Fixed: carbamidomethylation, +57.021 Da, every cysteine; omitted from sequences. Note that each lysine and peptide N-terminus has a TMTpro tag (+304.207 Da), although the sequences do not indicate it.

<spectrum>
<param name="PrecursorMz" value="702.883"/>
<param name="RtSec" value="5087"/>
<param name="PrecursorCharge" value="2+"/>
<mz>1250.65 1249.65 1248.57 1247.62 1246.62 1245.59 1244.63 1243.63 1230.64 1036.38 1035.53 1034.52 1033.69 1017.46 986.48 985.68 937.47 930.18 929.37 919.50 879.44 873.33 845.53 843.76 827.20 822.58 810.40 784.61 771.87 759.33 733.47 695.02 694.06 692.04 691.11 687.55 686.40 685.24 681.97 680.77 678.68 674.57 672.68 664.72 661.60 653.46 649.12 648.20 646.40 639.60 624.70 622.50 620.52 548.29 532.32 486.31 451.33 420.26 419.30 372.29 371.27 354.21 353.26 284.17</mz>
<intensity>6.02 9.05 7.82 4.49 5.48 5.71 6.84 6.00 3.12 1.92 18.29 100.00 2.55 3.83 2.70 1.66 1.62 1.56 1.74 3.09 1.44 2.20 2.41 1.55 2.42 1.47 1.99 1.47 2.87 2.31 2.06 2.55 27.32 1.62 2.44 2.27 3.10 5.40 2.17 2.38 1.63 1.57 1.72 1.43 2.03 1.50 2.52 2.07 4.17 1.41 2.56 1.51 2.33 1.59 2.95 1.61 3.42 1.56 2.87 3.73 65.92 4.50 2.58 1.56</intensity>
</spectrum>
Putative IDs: {"NLNSWDPVR": "99%"}
PTMs: only the fixed ones
Elemental formula: C56[13C]7H98N16[15N]2O18
Bonds covered: 7 of 8
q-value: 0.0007
From protein: NLR family member X1 (Nlrx1, Q5FVQ8)
Measured neutral mass: 1403.751 Da
Order taken from the database: P7-V8
Peak annotations: 1034.52 -> b6, 371.27 -> y3, 694.06 -> prec-18^2+, 1035.53 -> b6 13C, 354.21 -> y3-17, 646.40 -> b3, 1017.46 -> b6-17, 372.29 -> y3 13C, 1230.64 -> b8, 919.50 -> b5, 532.32 -> b2, 419.30 -> b1, 986.48 -> y8, 353.26 -> y3-18, 759.33 -> y6, 873.33 -> y7, 733.47 -> b4

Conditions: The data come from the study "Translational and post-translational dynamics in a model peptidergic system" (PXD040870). Source organism: Rattus norvegicus. Sample conditions: strain: Sprague Dawley; material: supraoptic nucleus (neuronal cell bodies); group: treatments mixed within TMT plex: control and 48 h water deprivation; fraction: 12. The enzyme used for digestion was trypsin. Mass spectrometer: Orbitrap Fusion Lumos. Fragmentation method: CID. Fragment masses are of low resolution, good to about 0.5 m/z.